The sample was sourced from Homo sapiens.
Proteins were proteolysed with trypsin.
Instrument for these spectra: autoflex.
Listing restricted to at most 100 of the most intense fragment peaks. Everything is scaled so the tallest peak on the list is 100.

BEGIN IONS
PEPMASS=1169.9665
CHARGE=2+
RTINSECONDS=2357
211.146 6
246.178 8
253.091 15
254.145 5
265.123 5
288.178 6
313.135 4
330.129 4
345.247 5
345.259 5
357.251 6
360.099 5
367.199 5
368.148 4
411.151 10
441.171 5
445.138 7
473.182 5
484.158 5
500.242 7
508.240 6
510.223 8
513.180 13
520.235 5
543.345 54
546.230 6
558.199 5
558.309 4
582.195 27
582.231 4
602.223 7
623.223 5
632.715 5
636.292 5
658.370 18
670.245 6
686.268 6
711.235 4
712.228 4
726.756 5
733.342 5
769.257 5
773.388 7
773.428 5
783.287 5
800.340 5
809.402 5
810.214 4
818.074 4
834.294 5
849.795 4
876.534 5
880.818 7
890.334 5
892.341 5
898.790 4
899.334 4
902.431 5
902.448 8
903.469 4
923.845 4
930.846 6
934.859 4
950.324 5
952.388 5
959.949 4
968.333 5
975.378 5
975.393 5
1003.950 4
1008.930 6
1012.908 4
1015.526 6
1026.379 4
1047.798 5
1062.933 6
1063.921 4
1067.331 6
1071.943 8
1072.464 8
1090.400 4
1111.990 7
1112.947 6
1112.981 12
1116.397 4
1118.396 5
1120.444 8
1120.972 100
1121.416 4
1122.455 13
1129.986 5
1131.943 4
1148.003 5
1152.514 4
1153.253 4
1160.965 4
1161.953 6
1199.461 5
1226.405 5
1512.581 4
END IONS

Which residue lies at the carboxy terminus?
Lysine, i.e. K.

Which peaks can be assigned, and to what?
{"1120.972": "precursor-H3PO4²⁺", "543.345": "y5", "582.195": "b5-H3PO4", "658.370": "y6", "253.091": "b2", "513.180": "b4", "902.448": "y8", "246.178": "y2", "773.388": "y7", "670.245": "b11-H3PO4²⁺", "1015.526": "y9", "345.247": "y3", "1226.405": "b10-H3PO4", "968.333": "b8-H3PO4", "360.099": "int(EDD)", "473.182": "int(LEDD)", "849.795": "b14-H3PO4²⁺", "898.790": "b14²⁺", "1160.965": "precursor-H2O²⁺", "711.235": "b6-H3PO4"}

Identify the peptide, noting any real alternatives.
HDEMS(ph)EQEEELEDDPTVVK - very strong, 99%

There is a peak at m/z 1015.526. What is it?
m/z 1015.526 is identified as y9, representing the last 9 residues (LEDDPTVVK), charge 1+.

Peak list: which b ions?
b2, b4 and b14.

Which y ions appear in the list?
y2, y3, y5, y6, y7, y8 and y9.

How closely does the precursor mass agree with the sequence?
Taking 1169.9671 as the calculated m/z, the error equals -0.5 ppm.